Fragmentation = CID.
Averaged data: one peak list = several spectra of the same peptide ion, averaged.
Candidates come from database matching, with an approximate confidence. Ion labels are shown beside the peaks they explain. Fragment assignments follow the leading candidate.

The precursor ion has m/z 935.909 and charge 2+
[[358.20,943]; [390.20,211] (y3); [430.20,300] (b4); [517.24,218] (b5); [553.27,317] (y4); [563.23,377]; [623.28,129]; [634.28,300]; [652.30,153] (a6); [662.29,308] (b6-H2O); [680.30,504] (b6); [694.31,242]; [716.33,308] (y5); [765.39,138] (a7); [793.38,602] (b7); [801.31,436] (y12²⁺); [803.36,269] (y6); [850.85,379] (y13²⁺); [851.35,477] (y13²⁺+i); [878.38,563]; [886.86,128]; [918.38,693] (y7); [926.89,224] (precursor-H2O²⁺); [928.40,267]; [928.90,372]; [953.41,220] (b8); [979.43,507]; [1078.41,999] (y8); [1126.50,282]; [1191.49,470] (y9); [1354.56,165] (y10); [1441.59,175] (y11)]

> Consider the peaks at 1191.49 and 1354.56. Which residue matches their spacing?
A gap of 163.07 fits tyrosine (Y), residue mass 163.06.

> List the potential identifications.
VAVC[+57.0215]SYIC[+57.0215]N[+0.9840]SYYQSR (0.99)